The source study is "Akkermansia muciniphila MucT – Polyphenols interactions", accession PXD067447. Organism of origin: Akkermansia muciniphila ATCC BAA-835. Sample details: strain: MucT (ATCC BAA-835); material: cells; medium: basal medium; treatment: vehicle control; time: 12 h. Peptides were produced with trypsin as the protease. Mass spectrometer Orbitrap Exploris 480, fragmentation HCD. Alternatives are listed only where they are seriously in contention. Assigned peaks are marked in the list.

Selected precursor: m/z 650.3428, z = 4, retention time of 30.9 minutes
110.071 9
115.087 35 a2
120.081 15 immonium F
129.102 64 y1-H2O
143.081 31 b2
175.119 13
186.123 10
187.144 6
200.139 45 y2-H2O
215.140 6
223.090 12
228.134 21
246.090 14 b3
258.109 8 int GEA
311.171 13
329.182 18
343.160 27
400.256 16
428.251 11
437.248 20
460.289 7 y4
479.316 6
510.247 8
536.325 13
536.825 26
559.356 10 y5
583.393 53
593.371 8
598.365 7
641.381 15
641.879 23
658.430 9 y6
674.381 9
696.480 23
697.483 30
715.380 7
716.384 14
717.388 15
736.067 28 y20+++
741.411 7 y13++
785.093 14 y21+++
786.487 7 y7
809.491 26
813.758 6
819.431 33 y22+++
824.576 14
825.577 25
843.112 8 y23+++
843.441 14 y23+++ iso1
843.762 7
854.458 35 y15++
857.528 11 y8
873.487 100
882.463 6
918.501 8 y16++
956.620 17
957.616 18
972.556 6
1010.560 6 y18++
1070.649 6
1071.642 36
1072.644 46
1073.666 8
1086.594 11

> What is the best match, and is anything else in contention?
AACFGEALKPEFKDYAAQVVKNAK
ID confidence: confident, 99%
Not ruled out: none
Another precursor seems to contribute: NIDMKIPLVVR, charge 2, m/z 649.39; its peaks: y1 175.119, b2 228.134, b3 343.160, y5 583.393, y6 696.480, b6 715.380, y7 824.576